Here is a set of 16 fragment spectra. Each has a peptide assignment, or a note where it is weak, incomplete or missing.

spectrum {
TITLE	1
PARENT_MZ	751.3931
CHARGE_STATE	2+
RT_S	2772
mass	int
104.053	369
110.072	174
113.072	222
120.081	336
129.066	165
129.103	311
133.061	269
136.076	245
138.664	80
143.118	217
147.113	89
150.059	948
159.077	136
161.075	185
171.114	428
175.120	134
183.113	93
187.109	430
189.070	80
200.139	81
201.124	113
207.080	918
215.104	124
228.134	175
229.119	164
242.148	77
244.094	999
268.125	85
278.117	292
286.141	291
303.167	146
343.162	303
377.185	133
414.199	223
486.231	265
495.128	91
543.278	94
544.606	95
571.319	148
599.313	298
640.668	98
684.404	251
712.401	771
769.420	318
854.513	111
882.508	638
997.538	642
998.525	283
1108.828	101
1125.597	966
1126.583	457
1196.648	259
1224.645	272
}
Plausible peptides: {"DVDRIIGLDQVAGM": "99%"}
Protein: Myosin-9 (MYH9, P35579)
Neutral mass: 1500.772 Da
Specificity: one end was not made by the enzyme
Interpreted peaks: {"imm(M)": 104.05, "internal-AG": 129.07, "internal-IG-CO": 143.12, "y1+": 150.06, "internal-IG": 171.11, "a2+": 187.11, "y2-H2O+": 189.07, "internal-QV-CO": 200.14, "internal-LD-CO": 201.12, "y2+": 207.08, "b2+": 215.10, "internal-QV": 228.13, "internal-LD": 229.12, "internal-DQ": 244.09, "y3+": 278.12, "internal-GLD": 286.14, "internal-DQV": 343.16, "y4+": 377.19, "internal-GLDQ": 414.20, "b4+": 486.23, "a5+": 571.32, "b5+": 599.31, "a6+": 684.40, "b6+": 712.40, "b7+": 769.42, "a8+": 854.51, "b8+": 882.51, "b9+": 997.54, "y10-H2O+": 998.53, "b10+": 1125.60, "b11+": 1224.65}

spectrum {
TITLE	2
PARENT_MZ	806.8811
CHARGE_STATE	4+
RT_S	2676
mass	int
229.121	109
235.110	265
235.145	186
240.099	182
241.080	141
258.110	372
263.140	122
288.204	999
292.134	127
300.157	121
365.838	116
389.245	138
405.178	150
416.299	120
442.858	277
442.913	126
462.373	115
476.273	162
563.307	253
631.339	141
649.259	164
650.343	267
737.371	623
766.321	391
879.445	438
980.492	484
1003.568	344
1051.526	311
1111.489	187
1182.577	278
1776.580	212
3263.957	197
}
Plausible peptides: {"DIKEKLC[Propionamide]YVALDFEQ[Deamidated]EM[Oxidation]AMAASSSSLEK": "35%", "DIKEKLC[Propionamide]YVALDFEQEMAM[Oxidation]AASSSSLEK as its M+1 isotope": "30%", "DIKEKLC[Propionamide]YVALDFEQEM[Oxidation]AMAASSSSLEK as its M+1 isotope": "25%"}
Protein: POTE ankyrin domain family member I (POTEI, P0CG38)
Neutral mass: 3223.495 Da
Interpreted peaks for the leading candidate: {"b2+": 229.12, "internal-ALD": 300.16, "y3+": 389.25, "y4+": 476.27, "y5+": 563.31, "y6+": 650.34, "y7+": 737.37, "y9+": 879.45}

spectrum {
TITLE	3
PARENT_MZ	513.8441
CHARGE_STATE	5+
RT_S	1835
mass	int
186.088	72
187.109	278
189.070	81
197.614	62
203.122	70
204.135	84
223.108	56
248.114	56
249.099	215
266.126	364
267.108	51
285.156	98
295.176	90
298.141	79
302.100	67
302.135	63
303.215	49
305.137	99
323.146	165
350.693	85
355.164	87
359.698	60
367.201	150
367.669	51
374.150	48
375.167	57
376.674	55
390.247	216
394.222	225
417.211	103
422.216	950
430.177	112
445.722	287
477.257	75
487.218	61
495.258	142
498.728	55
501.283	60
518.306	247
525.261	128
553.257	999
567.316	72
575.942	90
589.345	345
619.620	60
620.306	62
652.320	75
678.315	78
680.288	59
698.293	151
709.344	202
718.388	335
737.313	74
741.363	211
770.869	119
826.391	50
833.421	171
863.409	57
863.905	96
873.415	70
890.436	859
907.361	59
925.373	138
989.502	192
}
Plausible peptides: {"HQGVMVGMGQK[Carboxymethyl]DSYVGDEAQSKR": "70%", "other": "30%"}
Neutral mass: 2564.184 Da
Interpreted peaks: {"internal-QG": 186.09, "internal-GM": 189.07, "b2-H2O+": 248.11, "b2-NH3+": 249.10, "b2+": 266.13, "internal-QGV": 285.16, "y5++": 295.18, "internal-GDE": 302.10, "internal-K[Carboxymethyl]D": 302.14, "y2+": 303.22, "b3-H2O+": 305.14, "b3+": 323.15, "y6-H2O++": 350.69, "y6++": 359.70, "internal-GMGQ": 374.15, "y3+": 390.25, "a4+": 394.22, "y7++": 417.21, "b4+": 422.22, "y8++": 445.72, "internal-GQK[Carboxymethyl]D": 487.22, "y9++": 495.26, "y4-NH3+": 501.28, "y4+": 518.31, "a5+": 525.26, "b5+": 553.26, "y15+++": 575.94, "y5+": 589.35, "y16+++": 619.62, "y11++": 620.31, "b6+": 652.32, "b7+": 709.34, "y6+": 718.39, "y13++": 770.87, "y14-NH3++": 826.39, "y7+": 833.42, "y15++": 863.41, "y15++ isotope": 863.91, "y8-NH3+": 873.42, "y8+": 890.44, "y9+": 989.50}

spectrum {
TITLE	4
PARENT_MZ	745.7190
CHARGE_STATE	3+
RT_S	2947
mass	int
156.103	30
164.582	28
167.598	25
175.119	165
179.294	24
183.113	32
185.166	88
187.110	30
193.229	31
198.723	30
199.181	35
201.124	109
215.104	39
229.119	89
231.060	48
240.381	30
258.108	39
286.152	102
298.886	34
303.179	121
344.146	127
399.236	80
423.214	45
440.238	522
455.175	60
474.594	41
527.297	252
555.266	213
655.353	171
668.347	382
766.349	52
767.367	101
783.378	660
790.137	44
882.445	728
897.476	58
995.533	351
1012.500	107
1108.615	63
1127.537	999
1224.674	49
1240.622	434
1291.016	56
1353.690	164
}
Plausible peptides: {"[Formyl]-TRLQQELDDLLVDLDHQR": "70%", "T[Formyl]RLQQELDDLLVDLDHQR": "15%", "other": "15%"}
The doubt is over which residue is modified.
Protein: Myosin-9 (MYH9, P35579)
Neutral mass: 2234.135 Da
Interpreted peaks for the leading candidate: {"y1+": 175.12, "internal-VD-CO": 187.11, "internal-LD-CO": 201.12, "internal-VD": 215.10, "internal-LD": 229.12, "internal-DD": 231.06, "internal-QE": 258.11, "b2+": 286.15, "y2+": 303.18, "internal-LDD": 344.15, "b3+": 399.24, "y3-NH3+": 423.21, "y3+": 440.24, "b4+": 527.30, "y4+": 555.27, "b5+": 655.35, "y5+": 668.35, "y6-NH3+": 766.35, "b6-NH3+": 767.37, "y6+": 783.38, "y7+": 882.45, "b7+": 897.48, "y8+": 995.53, "b8+": 1012.50, "y9+": 1108.62, "b9+": 1127.54, "b10+": 1240.62}

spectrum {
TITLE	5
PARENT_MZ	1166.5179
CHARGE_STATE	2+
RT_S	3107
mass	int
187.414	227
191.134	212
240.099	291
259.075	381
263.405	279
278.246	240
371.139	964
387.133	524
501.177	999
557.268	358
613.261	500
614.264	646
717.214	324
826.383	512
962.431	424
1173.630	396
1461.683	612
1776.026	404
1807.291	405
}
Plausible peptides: {"M[Oxidation]Q[Ammonia-loss]QNIQELEEQLEEEESAR": "35%", "other": "65%"}
Neutral mass: 2331.021 Da
Interpreted peaks: {"internal-Q[Ammonia-loss]Q": 240.10, "b2+": 259.08, "b3+": 387.13, "b4+": 501.18, "b5+": 614.26, "y8+": 962.43, "y12+": 1461.68}

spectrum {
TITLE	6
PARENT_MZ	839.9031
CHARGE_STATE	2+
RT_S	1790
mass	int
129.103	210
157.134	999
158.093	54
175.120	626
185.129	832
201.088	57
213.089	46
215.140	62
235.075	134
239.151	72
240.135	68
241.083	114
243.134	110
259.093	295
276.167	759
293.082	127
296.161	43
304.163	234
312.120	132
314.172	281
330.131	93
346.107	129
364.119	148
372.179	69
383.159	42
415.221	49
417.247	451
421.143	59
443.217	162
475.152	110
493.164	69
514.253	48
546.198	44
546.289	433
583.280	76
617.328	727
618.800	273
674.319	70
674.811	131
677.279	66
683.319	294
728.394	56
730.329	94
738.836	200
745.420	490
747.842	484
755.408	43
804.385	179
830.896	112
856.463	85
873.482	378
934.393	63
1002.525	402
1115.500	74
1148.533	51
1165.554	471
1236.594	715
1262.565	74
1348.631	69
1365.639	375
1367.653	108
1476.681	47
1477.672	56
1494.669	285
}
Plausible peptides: {"ALEEAM[Dioxidation]EQKAELER": "90%"}
Protein: Myosin-9 (MYH9, P35579)
Neutral mass: 1677.792 Da
Interpreted peaks: {"a2+": 157.13, "y1-NH3+": 158.09, "y1+": 175.12, "b2+": 185.13, "internal-EA": 201.09, "internal-LE-CO": 215.14, "internal-AM[Dioxidation]": 235.08, "internal-EE-H2O": 241.08, "internal-LE": 243.13, "internal-EE": 259.09, "internal-M[Dioxidation]E": 293.08, "b3-H2O+": 296.16, "y2+": 304.16, "internal-EEA-H2O": 312.12, "b3+": 314.17, "internal-EEA": 330.13, "internal-EAM[Dioxidation]-H2O": 346.11, "internal-EAM[Dioxidation]": 364.12, "internal-LEE": 372.18, "a4+": 415.22, "y3+": 417.25, "internal-M[Dioxidation]EQ": 421.14, "b4+": 443.22, "internal-EEAM[Dioxidation]": 493.16, "b5+": 514.25, "y4+": 546.29, "y9++": 583.28, "y5+": 617.33, "y10++": 618.80, "y11-H2O++": 674.32, "y11-NH3++": 674.81, "b6+": 677.28, "y11++": 683.32, "y6-NH3+": 728.39, "y12-H2O++": 738.84, "y6+": 745.42, "y12++": 747.84, "y13++": 804.39, "p-H2O++": 830.90, "y7-NH3+": 856.46, "y7+": 873.48, "b8+": 934.39, "y8+": 1002.53, "b10-H2O+": 1115.50, "y9-NH3+": 1148.53, "y9+": 1165.55, "y10+": 1236.59, "b11+": 1262.57, "y11+": 1365.64, "y12-H2O+": 1476.68, "y12-H2O+ isotope": 1477.67, "y12+": 1494.67}

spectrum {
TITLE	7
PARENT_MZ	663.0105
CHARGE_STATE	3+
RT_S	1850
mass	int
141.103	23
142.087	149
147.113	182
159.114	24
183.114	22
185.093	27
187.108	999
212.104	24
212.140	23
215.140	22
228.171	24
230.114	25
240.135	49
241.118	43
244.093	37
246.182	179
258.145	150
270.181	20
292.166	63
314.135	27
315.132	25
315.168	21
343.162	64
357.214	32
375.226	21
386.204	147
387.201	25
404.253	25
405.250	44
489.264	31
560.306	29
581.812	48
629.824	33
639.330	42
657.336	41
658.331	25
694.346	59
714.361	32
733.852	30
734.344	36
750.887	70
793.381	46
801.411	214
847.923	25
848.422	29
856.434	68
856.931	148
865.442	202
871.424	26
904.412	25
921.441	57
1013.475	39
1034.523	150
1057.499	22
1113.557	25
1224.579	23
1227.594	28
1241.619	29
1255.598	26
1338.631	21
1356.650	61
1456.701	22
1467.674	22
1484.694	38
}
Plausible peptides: {"AK[Carboxymethyl]QTLENERGELANEVK": "70%", "other": "30%"}
Neutral mass: 1986.010 Da
Interpreted peaks: {"y1+": 147.11, "b3-NH3++": 185.09, "internal-QT-H2O": 212.10, "internal-TL": 215.14, "y2-H2O+": 228.17, "internal-QT": 230.11, "b2-H2O+": 240.14, "b2-NH3+": 241.12, "internal-EN": 244.09, "y2+": 246.18, "b2+": 258.15, "internal-ANE": 315.13, "internal-K[Carboxymethyl]Q": 315.17, "internal-NEV": 343.16, "y3-H2O+": 357.21, "y3+": 375.23, "b3+": 386.20, "y4+": 489.26, "y5+": 560.31, "y11++": 629.82, "y16+++": 639.33, "p-NH3+++": 657.34, "y12++": 694.35, "b12++": 714.36, "y13++": 750.89, "y14++": 801.41, "y15-H2O++": 856.43, "y15-NH3++": 856.93, "y15++": 865.44, "b15++": 871.42, "y11-NH3+": 1241.62}

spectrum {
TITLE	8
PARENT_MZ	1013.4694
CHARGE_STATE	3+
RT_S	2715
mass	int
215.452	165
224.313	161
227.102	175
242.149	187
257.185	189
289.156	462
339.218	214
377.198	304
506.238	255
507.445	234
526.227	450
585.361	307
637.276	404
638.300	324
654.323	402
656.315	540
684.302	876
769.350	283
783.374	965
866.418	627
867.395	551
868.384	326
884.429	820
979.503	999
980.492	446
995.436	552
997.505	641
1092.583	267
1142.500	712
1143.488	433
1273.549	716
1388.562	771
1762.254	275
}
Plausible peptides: {"[Formyl]-FLSNGHVTIPGQQDKDMFQETMEAMR": "40%", "other": "60%"}
Neutral mass: 3037.386 Da
Interpreted peaks: {"b2+": 289.16, "y3+": 377.20, "y4+": 506.24, "internal-PGQQD": 526.23, "y5+": 637.28, "internal-PGQQDK": 654.32, "a6+": 656.32, "b6+": 684.30, "b7+": 783.37, "b8-H2O+": 866.42, "b8-NH3+": 867.40, "b8+": 884.43, "b9-H2O+": 979.50, "b9-NH3+": 980.49, "y8+": 995.44, "b9+": 997.51, "y9+": 1142.50, "y10+": 1273.55, "y11+": 1388.56}

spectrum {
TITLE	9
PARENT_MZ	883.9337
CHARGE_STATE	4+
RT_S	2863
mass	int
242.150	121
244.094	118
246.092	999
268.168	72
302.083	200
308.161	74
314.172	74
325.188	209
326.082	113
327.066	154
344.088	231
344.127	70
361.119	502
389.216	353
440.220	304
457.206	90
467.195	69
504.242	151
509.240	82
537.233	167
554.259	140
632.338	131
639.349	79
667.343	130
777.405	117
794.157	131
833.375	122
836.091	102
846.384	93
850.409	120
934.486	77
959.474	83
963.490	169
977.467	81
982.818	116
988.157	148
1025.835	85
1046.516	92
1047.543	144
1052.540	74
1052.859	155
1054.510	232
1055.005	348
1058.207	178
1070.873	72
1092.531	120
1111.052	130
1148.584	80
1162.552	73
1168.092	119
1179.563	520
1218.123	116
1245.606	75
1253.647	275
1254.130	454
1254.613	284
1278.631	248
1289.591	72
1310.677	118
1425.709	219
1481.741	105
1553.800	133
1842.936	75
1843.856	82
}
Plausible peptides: {"NMDPLNDNIATLLHQSSDKFVSELW[Dioxidation]KDVDR": "90%"}
Protein: Myosin-9 (MYH9, P35579)
Neutral mass: 3531.706 Da
Interpreted peaks: {"b2+": 246.09, "y5-NH3++": 308.16, "internal-PLN": 325.19, "b3-NH3+": 344.09, "internal-MDP": 344.13, "b3+": 361.12, "y3+": 389.22, "internal-LNDN": 457.21, "y4+": 504.24, "internal-PLNDN": 554.26, "y5+": 632.34, "internal-PLNDNI": 667.34, "y12++": 777.41, "y6-NH3+": 833.38, "y21+++": 836.09, "y6+": 850.41, "y7+": 963.49, "y16-NH3++": 977.47, "y25+++": 988.16, "b19++": 1054.51, "b19++ isotope": 1055.01, "y27+++": 1058.21, "y8+": 1092.53, "y18++": 1111.05, "y9-NH3+": 1162.55, "y9+": 1179.56, "y20++": 1218.12, "y21++": 1253.65, "y10+": 1278.63, "b13+": 1425.71, "y25++": 1481.74, "y12+": 1553.80}

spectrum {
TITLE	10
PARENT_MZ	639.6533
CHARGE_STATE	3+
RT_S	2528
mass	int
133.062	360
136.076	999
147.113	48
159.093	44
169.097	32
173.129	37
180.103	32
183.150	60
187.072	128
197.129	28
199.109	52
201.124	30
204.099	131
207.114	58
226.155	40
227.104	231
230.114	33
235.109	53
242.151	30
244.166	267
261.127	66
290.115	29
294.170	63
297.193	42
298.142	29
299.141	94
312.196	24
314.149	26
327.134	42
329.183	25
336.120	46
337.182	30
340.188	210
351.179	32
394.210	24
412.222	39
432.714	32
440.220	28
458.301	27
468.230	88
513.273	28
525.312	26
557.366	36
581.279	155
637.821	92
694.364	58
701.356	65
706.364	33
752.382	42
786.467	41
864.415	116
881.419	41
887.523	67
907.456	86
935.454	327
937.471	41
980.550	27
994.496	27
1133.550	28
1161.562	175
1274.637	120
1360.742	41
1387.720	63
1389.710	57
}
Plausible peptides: {"RHPYFYAPELLYYAN": "99%"}
Protein: Albumin (ALB, P02769)
Neutral mass: 1915.938 Da
Specificity: one end was not made by the enzyme
Interpreted peaks: {"y1+": 133.06, "imm(Y)": 136.08, "internal-AP": 169.10, "y2-NH3+": 187.07, "internal-PE-CO": 199.11, "y2+": 204.10, "internal-YA-CO": 207.11, "internal-PE": 227.10, "internal-YA": 235.11, "b2+": 294.17, "internal-APE": 298.14, "internal-YY-CO": 299.14, "internal-YY": 327.13, "internal-PEL": 340.19, "b5++": 351.18, "b6++": 432.71, "internal-LYY": 440.22, "b7++": 468.23, "b9++": 581.28, "b10++": 637.82, "b11++": 694.36, "b5+": 701.36, "b6+": 864.42, "a7+": 907.46, "b7+": 935.45, "a9+": 1133.55, "b9+": 1161.56, "b10+": 1274.64, "b11+": 1387.72}

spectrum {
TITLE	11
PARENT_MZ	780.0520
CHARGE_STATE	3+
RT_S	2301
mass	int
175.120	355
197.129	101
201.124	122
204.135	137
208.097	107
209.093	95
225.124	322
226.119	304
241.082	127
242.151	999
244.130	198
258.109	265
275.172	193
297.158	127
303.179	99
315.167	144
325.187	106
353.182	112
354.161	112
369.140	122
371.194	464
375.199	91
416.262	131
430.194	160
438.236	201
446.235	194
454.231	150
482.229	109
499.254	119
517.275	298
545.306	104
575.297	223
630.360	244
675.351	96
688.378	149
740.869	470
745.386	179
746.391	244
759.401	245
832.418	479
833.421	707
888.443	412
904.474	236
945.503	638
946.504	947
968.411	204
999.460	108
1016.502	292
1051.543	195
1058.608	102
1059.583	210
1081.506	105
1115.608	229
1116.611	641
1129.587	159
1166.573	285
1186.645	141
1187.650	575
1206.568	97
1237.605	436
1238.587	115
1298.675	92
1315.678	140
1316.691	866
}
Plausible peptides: {"LKSM[Oxidation]EAEM[Dioxidation]IQLQEELAAAER": "85%", "other": "15%"}
Protein: Myosin-9 (MYH9, P35579)
Neutral mass: 2337.134 Da
Interpreted peaks: {"y1+": 175.12, "internal-LQE-H2O": 353.18, "internal-LQE": 371.19, "y3+": 375.20, "y4+": 446.24, "internal-QLQE": 499.25, "y5+": 517.28, "y6+": 630.36, "y7+": 759.40, "y8+": 888.44, "b8+": 968.41, "y9+": 1016.50, "y10+": 1129.59}

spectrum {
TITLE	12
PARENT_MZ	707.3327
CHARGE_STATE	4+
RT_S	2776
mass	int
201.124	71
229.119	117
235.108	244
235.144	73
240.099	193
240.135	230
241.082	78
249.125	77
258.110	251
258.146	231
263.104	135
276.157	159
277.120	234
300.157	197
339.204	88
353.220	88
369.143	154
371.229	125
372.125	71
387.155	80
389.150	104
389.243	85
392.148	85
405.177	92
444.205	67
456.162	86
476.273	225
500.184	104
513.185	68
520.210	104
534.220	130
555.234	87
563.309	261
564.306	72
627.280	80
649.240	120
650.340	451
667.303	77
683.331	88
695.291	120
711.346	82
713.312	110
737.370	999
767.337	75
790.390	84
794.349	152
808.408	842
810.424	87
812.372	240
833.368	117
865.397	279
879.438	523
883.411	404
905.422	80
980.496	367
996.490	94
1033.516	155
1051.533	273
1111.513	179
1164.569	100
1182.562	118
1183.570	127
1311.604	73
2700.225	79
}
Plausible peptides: {"EKLC[Propionamide]YVALDFEN[Deamidated]EM[Oxidation]ATAASSSSLEK as its M+2 isotope": "85%", "EKLC[Propionamide]YVALDFENEM[Oxidation]ATAASSSSLEK as its M+3 isotope": "5%"}
A deamidated peptide is hard to tell from a heavier isotope of the unmodified one.
Neutral mass: 2825.302 Da (M+2 peak)
Interpreted peaks for the leading candidate: {"internal-SL": 201.12, "internal-LD": 229.12, "internal-DF-CO": 235.11, "b2-H2O+": 240.14, "internal-FE-CO": 249.13, "b2+": 258.15, "internal-DF": 263.10, "y2+": 276.16, "internal-FE": 277.12, "internal-ALD": 300.16, "b3-H2O+": 353.22, "b3+": 371.23, "y3+": 389.24, "internal-DFE": 392.15, "y4+": 476.27, "y5+": 563.31, "y6+": 650.34, "b11-NH3++": 683.33, "y14-NH3++": 713.31, "y7+": 737.37, "b6-NH3+": 790.39, "y8+": 808.41, "y9+": 879.44, "y10+": 980.50, "y11-H2O+": 1033.52, "y11+": 1051.53}

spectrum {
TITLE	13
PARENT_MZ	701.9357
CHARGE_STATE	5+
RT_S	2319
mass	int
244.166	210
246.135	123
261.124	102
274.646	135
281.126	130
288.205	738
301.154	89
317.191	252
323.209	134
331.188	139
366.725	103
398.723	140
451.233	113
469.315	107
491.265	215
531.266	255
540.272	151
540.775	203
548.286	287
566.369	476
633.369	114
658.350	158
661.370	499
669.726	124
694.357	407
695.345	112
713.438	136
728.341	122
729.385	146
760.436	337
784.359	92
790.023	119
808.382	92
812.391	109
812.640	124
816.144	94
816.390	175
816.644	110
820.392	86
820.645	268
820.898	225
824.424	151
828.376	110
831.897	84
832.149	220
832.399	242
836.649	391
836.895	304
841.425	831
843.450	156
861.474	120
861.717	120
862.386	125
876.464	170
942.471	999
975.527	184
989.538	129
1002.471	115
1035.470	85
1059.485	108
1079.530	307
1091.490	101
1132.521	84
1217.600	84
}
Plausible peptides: {"YPIEHGIITNWDDM[Oxidation]EKIW[Dioxidation]HHTFYNELR": "30%", "other": "70%"}
Neutral mass: 3504.642 Da
Interpreted peaks: {"b2+": 261.12, "y2+": 288.21, "y8-H2O++": 531.27, "y8++": 540.27, "y8++ isotope": 540.78, "y5+": 694.36, "y17+++": 790.02, "y6+": 841.43, "y19+++": 861.72, "y7+": 942.47, "y16-CH4SO++": 1059.49, "y8+": 1079.53, "y16++": 1091.49}

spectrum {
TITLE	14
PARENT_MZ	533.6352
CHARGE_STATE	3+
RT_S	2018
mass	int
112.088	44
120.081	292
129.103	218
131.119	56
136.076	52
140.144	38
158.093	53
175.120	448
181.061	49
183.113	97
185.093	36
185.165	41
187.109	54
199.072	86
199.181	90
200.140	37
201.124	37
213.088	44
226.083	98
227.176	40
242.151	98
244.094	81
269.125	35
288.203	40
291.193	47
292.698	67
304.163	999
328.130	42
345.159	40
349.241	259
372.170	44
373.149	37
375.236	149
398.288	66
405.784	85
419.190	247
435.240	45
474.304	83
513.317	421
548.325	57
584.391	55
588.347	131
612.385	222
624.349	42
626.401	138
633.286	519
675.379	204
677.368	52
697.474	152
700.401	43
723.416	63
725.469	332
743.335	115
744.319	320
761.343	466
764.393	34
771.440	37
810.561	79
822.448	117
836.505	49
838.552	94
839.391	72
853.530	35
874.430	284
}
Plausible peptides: unidentified
Neutral mass: 1597.884 Da

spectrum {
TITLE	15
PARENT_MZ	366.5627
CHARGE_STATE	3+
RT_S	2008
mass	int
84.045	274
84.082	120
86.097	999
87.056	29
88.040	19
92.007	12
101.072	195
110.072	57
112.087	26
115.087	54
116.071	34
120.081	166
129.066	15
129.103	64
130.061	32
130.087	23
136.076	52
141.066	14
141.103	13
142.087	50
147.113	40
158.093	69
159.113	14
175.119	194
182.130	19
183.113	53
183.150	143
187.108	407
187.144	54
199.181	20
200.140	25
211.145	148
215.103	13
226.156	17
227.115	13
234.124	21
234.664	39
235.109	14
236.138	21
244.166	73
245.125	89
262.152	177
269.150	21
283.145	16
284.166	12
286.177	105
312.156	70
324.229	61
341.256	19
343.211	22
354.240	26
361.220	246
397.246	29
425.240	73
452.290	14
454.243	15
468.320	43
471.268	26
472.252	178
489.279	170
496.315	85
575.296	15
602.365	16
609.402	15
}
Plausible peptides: {"VK[Carboxymethyl]PLLQVSR": "75%", "other": "25%"}
Neutral mass: 1096.666 Da
Interpreted peaks: {"imm(Q-NH3)": 84.05, "imm(L/I)": 86.10, "imm(Q)": 101.07, "imm(R-NH3)": 112.09, "y1-NH3+": 158.09, "internal-VS-CO": 159.11, "y1+": 175.12, "b3-H2O++": 183.11, "internal-PL-CO": 183.15, "internal-VS": 187.11, "internal-PL": 211.15, "y4-H2O++": 236.14, "y2-NH3+": 245.13, "y2+": 262.15, "b2-NH3+": 269.15, "b2+": 286.18, "internal-PLL": 324.23, "y3-H2O+": 343.21, "y3+": 361.22, "internal-K[Carboxymethyl]PL": 397.25, "internal-PLLQ": 452.29, "a4+": 468.32, "y4-H2O+": 471.27, "y4-NH3+": 472.25, "y4+": 489.28, "b4+": 496.32, "y5+": 602.37, "b5+": 609.40}

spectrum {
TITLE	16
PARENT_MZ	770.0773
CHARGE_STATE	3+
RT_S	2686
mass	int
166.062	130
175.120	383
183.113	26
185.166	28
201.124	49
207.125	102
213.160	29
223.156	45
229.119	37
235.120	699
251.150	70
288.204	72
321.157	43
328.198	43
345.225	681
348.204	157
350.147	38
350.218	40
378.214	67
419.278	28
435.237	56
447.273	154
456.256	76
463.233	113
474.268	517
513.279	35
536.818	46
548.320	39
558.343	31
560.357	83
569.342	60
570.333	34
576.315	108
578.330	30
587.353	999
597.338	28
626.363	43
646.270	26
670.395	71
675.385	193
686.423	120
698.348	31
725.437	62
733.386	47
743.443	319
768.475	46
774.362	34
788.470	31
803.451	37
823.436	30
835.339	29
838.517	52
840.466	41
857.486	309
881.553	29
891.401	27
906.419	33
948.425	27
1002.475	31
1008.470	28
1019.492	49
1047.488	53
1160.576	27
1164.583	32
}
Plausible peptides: {"LDPHLVLDQLRC[Trioxidation]NGVLEGIR": "90%"}
Neutral mass: 2307.210 Da
Interpreted peaks: {"y1+": 175.12, "internal-LV-CO": 185.17, "a2+": 201.12, "internal-PH-CO": 207.13, "internal-LV": 213.16, "internal-HL-CO": 223.16, "b2+": 229.12, "internal-PH": 235.12, "internal-HL": 251.15, "y2+": 288.20, "y3-NH3+": 328.20, "y3+": 345.23, "internal-PHL": 348.20, "internal-DPH": 350.15, "internal-HLV": 350.22, "a4+": 435.24, "internal-PHLV": 447.27, "y4-H2O+": 456.26, "b4+": 463.23, "y4+": 474.27, "internal-DQLR": 513.28, "a5+": 548.32, "internal-PHLVL": 560.36, "y5-H2O+": 569.34, "b5+": 576.32, "y5+": 587.35, "b6+": 675.39, "y6+": 686.42, "y7-H2O+": 725.44, "y7+": 743.44, "b7+": 788.47, "y8-NH3+": 840.47, "y8+": 857.49, "y10+": 1164.58}

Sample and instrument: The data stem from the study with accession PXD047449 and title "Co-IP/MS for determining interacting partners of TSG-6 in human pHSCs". Species: Homo sapiens. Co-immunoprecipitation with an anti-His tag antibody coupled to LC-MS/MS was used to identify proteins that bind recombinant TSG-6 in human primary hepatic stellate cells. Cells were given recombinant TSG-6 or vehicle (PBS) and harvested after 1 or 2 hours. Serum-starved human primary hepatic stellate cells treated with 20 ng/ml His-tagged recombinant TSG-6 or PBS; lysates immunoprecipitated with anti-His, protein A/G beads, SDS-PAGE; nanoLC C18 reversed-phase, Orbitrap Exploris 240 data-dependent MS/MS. Conditions of this sample: material: primary hepatic stellate cells; treatment: recombinant His-tagged TSG-6; time: 2 h; extract: anti-His tag co-immunoprecipitation. Proteolysis: trypsin. Precursor fragmentation: HCD.